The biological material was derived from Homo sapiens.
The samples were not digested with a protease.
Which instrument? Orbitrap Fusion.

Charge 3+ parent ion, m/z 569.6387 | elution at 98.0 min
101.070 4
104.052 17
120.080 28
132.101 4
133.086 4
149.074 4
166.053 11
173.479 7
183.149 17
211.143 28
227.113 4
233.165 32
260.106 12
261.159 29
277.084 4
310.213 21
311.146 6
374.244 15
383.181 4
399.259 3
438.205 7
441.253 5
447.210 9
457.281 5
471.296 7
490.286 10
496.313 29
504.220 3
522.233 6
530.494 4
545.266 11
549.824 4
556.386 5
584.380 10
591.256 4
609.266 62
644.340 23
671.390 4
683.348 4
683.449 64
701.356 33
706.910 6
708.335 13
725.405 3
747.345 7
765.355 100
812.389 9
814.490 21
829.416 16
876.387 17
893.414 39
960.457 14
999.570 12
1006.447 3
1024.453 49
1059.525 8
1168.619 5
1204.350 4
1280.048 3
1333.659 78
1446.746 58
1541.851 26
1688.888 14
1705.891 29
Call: FLLPLVMQGVSRAEM[+15.9949]
How sure: firm, 99%
Modified residues: oxidation on M15
Elemental formula: C76H127N19O21S2
Monoisotopic mass: 1705.8895 Da
Precursor mass error: +2.8 ppm
Bonds covered: 13 of 14
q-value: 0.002
Protein match: Interferon gamma receptor 1 (IFNGR1, P15260)
Taxon: Homo sapiens
Measured neutral mass: 1705.894 Da
Fragment matches: {"y7": 765.355, "y12": 1333.659, "b6": 683.449, "y5": 609.266, "y13": 1446.746, "y9": 1024.453, "y8": 893.414, "y7-CH4SO": 701.356, "a2": 233.165, "b2": 261.159, "imm. F": 120.080, "internal LP": 211.143, "b14": 1541.851, "y6-CH4SO": 644.340, "internal PLV": 310.213, "b7": 814.490, "imm. M": 104.052, "y8-NH3": 876.387, "internal LP-CO": 183.149, "y8-CH4SO": 829.416, "b3": 374.244, "y9-CH4SO": 960.457, "y6": 708.335, "b9": 999.570, "internal MQ": 260.106, "y1": 166.053, "y5-CH4SO": 545.266, "b5": 584.380, "y8++": 447.210, "y10-CH4SO": 1059.525, "y8-H2O++": 438.205, "y7-H2O": 747.345, "b4": 471.296, "b13++": 706.910, "y4": 522.233, "internal PLVM": 441.253, "a5": 556.386, "imm. Q": 101.070, "b12++": 671.390, "y7++": 383.181, "y5-H2O": 591.256, "y2-H2O": 277.084, "y4-H2O": 504.220, "y9-H2O": 1006.447}